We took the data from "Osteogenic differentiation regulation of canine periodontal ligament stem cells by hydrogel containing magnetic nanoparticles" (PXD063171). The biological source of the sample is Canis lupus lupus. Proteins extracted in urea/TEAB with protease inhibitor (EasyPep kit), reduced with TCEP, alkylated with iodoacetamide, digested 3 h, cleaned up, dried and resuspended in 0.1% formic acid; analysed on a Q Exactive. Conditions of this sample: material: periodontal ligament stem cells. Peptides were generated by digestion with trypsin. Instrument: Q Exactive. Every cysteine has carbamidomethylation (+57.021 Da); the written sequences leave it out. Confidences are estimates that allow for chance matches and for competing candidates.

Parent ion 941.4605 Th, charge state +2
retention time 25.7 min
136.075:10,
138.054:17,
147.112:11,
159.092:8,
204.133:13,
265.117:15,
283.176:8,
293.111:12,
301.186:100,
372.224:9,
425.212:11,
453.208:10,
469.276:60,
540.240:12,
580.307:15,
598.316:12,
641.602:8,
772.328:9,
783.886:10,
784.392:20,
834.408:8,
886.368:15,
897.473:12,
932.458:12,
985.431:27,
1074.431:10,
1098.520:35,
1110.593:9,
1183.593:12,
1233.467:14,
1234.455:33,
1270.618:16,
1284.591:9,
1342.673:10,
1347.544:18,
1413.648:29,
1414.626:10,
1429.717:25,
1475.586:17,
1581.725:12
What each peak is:
147.11	y1 +K
204.13	y2 +G
301.19	y3 +P
372.22	y4 +A
469.28	y5 +P
598.32	y6 +E
784.39	y7 +W
897.47	y8 +L
1110.59	y10 +NV
1342.67	y12 +TM
1429.72	y13 +S
783.89	y14++ +H
834.41	y15++ +T
453.21	b4
540.24	b5 +S
772.33	b7 +TM
886.37	b8 +N
985.43	b9 +V
1098.52	b10 +L
1284.59	b11 +W
1413.65	b12 +E
1581.73	b14 +PA
283.18	y3-H2O
580.31	y6-H2O
425.21	a4
932.46	precursor-H2O++
159.09	W immonium
Top hit: DVTHSTMNVLWEPAPGK
Confidence: firm
Alternatives: n/a
Modified residues: none; Matched intensity: 73%; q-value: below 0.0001; Neutral mass: 1880.906 Da; Residues whose order the peaks leave open: D1-V2, T6-M7